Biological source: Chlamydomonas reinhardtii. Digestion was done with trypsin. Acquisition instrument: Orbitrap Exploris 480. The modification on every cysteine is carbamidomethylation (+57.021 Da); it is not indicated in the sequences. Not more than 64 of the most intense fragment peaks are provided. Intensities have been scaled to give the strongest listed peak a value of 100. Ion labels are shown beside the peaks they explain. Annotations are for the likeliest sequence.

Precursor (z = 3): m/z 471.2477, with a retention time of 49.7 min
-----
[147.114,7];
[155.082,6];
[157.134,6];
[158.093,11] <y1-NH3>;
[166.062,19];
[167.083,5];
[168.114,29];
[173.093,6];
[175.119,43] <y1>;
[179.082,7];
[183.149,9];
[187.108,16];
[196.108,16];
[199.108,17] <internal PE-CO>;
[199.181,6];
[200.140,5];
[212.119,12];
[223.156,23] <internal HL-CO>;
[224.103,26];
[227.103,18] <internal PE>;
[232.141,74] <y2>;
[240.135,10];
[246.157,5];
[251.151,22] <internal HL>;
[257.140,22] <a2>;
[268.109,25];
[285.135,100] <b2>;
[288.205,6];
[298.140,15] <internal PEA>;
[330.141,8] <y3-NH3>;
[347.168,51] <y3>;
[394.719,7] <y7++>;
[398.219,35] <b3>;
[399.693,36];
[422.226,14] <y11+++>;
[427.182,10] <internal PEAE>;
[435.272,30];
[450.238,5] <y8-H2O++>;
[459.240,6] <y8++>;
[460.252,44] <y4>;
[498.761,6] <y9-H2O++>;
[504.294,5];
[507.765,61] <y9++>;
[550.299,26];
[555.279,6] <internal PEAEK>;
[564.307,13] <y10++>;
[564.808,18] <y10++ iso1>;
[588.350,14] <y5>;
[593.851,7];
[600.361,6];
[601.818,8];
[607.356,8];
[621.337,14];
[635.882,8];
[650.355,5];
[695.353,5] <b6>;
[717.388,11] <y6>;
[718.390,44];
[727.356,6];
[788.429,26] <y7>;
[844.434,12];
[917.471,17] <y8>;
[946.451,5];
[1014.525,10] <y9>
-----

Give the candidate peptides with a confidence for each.
FHLPEAEKLN[Deamidated]GR - 0.99